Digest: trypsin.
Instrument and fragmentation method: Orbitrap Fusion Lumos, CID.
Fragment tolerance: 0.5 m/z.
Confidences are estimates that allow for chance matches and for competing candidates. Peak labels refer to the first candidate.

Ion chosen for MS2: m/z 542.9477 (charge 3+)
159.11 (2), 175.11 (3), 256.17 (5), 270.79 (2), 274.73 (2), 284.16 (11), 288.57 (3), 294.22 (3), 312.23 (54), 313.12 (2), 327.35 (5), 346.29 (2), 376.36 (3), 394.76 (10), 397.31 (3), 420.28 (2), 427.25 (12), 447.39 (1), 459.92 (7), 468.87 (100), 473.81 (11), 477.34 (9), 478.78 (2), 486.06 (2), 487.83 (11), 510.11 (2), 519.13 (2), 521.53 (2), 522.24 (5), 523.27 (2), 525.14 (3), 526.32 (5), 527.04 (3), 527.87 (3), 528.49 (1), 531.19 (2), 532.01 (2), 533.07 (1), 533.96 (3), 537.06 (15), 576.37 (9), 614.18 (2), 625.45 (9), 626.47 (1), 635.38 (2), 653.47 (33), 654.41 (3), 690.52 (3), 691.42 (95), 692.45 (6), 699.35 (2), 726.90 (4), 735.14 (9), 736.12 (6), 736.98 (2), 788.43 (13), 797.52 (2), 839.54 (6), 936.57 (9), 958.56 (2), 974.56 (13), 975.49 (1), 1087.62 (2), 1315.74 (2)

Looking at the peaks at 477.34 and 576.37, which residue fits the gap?
The residue mass of valine (V) is 99.07, which matches the gap of 99.03.

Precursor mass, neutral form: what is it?
With 1.00728 as the proton mass, (m/z − 1.00728) × 3 = 1625.821 Da.

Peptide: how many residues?
Its length is 11 residues.

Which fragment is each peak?
- 175.11: y1 +R
- 312.23: y2 +H
- 427.25: y3 +D
- 653.47: y5 +LL
- 327.35: y5++
- 839.54: y6 +W
- 420.28: y6++
- 936.57: y7 +P
- 468.87: y7++
- 526.32: y8++ +D
- 477.34: b2 +(tmt)-SC(cam)
- 576.37: b3 +V
- 691.42: b4 +D
- 788.43: b5 +P
- 394.76: b5++
- 974.56: b6 +W
- 487.83: b6++
- 1087.62: b7 +L
- 1315.74: b9 +LD
- 726.90: b10++ +H
- 294.22: y2-H2O
- 459.92: y7-H2O++
- 478.78: b6-H2O++
- 537.06: p-H2O+++
- 159.11: imm W
- 654.41: y5 isotope
- 692.45: b4 isotope
- 975.49: b6 isotope

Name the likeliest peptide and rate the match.
1) (tmt)-SC(cam)VDPWLLDHR (confident)

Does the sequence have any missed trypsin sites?
No site was missed.

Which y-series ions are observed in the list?
y1, y2, y3, y5, y6, y7 and y8.

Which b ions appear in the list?
b2, b3, b4, b5, b6, b7, b9 and b10.